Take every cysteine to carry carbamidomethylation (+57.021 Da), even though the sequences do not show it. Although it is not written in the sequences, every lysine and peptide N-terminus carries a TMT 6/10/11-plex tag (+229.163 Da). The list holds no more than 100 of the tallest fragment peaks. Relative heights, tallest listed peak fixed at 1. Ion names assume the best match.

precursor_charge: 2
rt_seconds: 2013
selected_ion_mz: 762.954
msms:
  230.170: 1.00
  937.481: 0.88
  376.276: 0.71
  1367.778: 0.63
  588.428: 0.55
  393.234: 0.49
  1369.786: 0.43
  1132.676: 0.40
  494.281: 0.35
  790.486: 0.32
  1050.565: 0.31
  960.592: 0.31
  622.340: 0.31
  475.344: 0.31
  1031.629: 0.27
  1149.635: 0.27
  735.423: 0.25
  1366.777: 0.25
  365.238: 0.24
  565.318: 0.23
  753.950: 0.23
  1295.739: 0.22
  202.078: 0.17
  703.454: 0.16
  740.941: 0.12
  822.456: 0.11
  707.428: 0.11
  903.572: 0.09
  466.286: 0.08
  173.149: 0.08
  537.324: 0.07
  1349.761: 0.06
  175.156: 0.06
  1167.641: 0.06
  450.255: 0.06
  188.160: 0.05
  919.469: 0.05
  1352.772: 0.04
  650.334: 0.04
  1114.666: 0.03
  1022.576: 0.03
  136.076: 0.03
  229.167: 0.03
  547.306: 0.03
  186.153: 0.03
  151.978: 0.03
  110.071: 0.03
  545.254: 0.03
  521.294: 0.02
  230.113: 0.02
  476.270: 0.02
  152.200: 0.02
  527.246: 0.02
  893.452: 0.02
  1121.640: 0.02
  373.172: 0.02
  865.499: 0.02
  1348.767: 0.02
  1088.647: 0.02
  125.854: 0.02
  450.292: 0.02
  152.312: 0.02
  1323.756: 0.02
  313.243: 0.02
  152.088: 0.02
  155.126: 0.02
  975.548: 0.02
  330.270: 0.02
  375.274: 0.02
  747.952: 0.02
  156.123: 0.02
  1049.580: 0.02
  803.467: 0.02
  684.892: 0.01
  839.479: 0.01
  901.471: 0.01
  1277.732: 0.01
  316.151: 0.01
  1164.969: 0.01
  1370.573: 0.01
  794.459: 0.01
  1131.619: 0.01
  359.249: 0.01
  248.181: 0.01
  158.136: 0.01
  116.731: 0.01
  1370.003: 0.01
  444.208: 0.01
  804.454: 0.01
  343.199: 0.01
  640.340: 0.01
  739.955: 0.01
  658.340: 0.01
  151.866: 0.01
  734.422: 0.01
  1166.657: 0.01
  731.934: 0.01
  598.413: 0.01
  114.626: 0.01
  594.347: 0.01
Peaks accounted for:
| m/z | ion |
|---|---|
| 376.276 | y1 +K |
| 475.344 | y2 +V |
| 588.428 | y3 +I |
| 703.454 | y4 +D |
| 790.486 | y5 +S |
| 903.572 | y6 +L |
| 960.592 | y7 +G |
| 1031.629 | y8 +A |
| 1132.676 | y9 +T |
| 393.234 | b1 +Y |
| 494.281 | b2 +T |
| 565.318 | b3 +A |
| 622.340 | b4 +G |
| 735.423 | b5 +L |
| 822.456 | b6 +S |
| 937.481 | b7 +D |
| 1050.565 | b8 +I |
| 1149.635 | b9 +V |
| 359.249 | y1-17 |
| 1114.666 | y9-18 |
| 476.270 | b2-18 |
| 547.306 | b3-18 |
| 919.469 | b7-18 |
| 1131.619 | b9-18 |
| 365.238 | a1 |
| 466.286 | a2 |
| 537.324 | a3 |
| 594.347 | a4 |
| 707.428 | a5 |
| 794.459 | a6 |
| 1022.576 | a8 |
| 1121.640 | a9 |
| 753.950 | precursor-18^2 |
| 230.113 | TAG internal |
| 316.151 | LSD internal |
| 343.199 | TAGL internal |
| 373.172 | GLSD internal |
| 136.076 | immonium Y |
| 230.170 | whole tag |
Possible identities:
* YTAGLSDIVK, 99%
Modified residues: only the fixed ones
Elemental formula: C64[13C]8H119N13[15N]2O20
Matched intensity: 73%
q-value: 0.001

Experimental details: The specimen is from Chryseobacterium sp. P567. Proteolytic enzyme: trypsin. These are HCD spectra acquired on Orbitrap Exploris 480.